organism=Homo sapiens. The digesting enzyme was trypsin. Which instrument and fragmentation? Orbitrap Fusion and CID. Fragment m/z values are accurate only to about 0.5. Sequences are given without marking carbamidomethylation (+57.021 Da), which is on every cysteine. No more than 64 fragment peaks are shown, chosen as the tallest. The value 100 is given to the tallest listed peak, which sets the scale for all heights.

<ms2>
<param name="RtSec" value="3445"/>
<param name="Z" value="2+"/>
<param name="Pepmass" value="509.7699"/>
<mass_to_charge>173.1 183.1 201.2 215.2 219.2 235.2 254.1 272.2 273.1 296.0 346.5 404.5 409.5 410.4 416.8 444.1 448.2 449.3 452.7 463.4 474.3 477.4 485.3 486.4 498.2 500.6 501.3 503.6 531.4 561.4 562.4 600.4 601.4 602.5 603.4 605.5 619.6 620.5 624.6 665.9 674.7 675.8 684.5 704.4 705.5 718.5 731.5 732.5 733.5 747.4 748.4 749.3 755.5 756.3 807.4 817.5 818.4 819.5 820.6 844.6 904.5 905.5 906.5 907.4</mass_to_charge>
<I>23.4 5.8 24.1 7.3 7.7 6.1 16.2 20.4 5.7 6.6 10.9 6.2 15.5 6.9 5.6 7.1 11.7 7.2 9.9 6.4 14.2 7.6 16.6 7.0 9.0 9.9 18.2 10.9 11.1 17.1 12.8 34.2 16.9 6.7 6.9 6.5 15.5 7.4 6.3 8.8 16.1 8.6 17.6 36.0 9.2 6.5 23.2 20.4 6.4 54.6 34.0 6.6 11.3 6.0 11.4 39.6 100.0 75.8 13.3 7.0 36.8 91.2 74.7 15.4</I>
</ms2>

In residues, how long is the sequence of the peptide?
Length: 9 residues.

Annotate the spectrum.
y4 485.3, y5 600.4, y6 747.4, y7 818.4, y8 905.5, b2 201.2, b2-H2O 183.1, a2 173.1, b3-H2O or y2-H2O 254.1, y2 or b3 272.2, y4 13C 486.4, y5 13C 601.4, y6 13C 748.4

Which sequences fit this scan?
{"ISAFDNVPR": "very high"}

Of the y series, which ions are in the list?
y4, y5, y6, y7 and y8.

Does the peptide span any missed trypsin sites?
No site was missed.

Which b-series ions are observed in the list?
b2.

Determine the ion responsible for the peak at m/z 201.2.
The ion b2 accounts for m/z 201.2: the first 2 residues (IS), charge 1+.